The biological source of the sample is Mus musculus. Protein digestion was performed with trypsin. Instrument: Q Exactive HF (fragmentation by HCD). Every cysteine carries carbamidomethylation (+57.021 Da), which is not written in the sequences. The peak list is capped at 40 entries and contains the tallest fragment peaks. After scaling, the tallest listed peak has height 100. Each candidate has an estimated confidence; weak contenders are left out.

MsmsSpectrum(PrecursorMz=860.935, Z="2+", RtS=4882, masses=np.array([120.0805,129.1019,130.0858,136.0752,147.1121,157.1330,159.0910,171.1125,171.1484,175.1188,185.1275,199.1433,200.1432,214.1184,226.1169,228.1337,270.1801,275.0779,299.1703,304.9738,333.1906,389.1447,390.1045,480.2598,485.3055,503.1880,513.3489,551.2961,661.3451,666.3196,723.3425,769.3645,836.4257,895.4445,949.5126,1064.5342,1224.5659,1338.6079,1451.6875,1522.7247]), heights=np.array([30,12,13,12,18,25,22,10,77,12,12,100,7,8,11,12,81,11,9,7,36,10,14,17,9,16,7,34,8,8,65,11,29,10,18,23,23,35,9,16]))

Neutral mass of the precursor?
The value is 1719.855 Da, the product of (m/z − 1.00728) and 2.

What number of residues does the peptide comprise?
A total of 15 residues.

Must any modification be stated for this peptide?
Modifications to report: none.

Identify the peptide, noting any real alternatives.
VVALNCDLIGDAFWK (0.99)

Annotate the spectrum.
| m/z | ion |
|---|---|
| 147.1121 | y1 |
| 333.1906 | y2 |
| 480.2598 | y3 |
| 551.2961 | y4 |
| 666.3196 | y5 |
| 723.3425 | y6 |
| 836.4257 | y7 |
| 949.5126 | y8 |
| 1064.5342 | y9 |
| 1224.5659 | y10 |
| 1338.6079 | y11 |
| 1451.6875 | y12 |
| 1522.7247 | y13 |
| 199.1433 | b2 |
| 270.1801 | b3 |
| 129.1019 | y1-H2O |
| 130.0858 | y1-NH3 |
| 171.1484 | a2 |
| 157.1330 | int(AL-CO) |
| 171.1125 | int(VA) |
| 185.1275 | int(AL) |
| 228.1337 | int(LN) |
| 275.0779 | int(NC) |
| 299.1703 | int(ALN) |
| 389.1447 | int(CDL) |
| 390.1045 | int(NCD) |
| 503.1880 | int(LNCD) |
| 120.0805 | immonium F |
| 159.0910 | immonium W |

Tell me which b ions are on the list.
b2 and b3.

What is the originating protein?
Probable tRNA(His) guanylyltransferase (Thg1l, Q9CY52), residues 274 to 288.

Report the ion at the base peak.
The m/z 199.1433 peak is b2, meaning the first 2 residues (VV), charge 1+.